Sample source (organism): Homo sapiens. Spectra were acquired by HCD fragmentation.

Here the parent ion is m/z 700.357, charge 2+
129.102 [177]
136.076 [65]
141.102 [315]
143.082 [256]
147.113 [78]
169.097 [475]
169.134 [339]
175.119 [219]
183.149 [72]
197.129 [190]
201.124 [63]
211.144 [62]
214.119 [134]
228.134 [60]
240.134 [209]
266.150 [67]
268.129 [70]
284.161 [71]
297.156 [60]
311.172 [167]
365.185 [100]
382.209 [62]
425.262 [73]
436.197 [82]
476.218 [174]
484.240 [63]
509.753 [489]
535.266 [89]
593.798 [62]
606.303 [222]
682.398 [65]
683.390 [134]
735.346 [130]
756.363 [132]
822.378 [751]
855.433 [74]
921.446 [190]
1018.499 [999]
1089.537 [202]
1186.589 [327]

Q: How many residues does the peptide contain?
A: 14 residues.

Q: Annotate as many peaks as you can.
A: internal AP-CO (141.102), b2 (143.082), internal AP (169.097), internal PV-CO (169.134), internal PV (197.129), b3 (214.119), internal AAP (240.134), internal PAP (266.150), internal PVS (284.161), b4 (311.172), b5 (382.209), y3 (436.197), internal PVSEA (484.240), y9^2 (509.753), y4 (535.266), y11^2 (593.798), y5 (606.303), y6 (735.346), y7 (822.378), y8 (921.446), y9 (1018.499), y10 (1089.537), y11 (1186.589)

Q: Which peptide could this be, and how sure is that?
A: AAAPAPVSEAVC[+57.0215]RT (near certain, 99%)

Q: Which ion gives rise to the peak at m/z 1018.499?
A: Identity of m/z 1018.499: y9 - the last 9 residues (PVSEAVCRT), charge 1+.

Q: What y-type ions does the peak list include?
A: y3, y4, y5, y6, y7, y8, y9, y10 and y11.

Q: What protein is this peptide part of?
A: Calpastatin (CAST, P20810), residues 397 to 410.